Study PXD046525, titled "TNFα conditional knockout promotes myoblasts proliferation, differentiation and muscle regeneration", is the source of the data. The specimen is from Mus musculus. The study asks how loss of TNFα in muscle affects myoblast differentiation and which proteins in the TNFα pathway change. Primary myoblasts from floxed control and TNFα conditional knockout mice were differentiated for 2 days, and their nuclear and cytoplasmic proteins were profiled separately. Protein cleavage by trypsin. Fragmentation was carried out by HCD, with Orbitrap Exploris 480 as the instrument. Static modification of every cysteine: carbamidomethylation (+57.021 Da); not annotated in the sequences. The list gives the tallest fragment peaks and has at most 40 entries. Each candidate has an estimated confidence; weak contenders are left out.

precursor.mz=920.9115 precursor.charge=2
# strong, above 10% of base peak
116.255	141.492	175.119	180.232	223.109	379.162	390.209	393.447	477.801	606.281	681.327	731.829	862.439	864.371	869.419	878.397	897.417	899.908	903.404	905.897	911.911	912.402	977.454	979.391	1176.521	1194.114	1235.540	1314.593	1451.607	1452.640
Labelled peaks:
175.12 y1+ +R
390.21 y3+ +SQ
606.28 y5+ +SE
864.37 y7+ +EE
979.39 y8+ +D
731.83 y12++
379.16 b3+ +SYQ
862.44 b7+
977.45 b8+ +D
1235.54 b10+ +EE
1451.61 b12+ +SE
1314.59 y11-NH3+
223.11 a2+
911.91 p-H2O++
912.40 p-NH3++
Peptide matches:
1. SYQMPVRDEESESQR | 90%
Modified residues: none; Monoisotopic mass: 1839.8057 Da; Error: +1.5 ppm; Intensity explained: 67%; Bond coverage: 6 of 14; Precursor neutral mass: 1839.808 Da; Residues the ladder does not order: S1-Q3, M4-R7, S11-E12, S13-Q14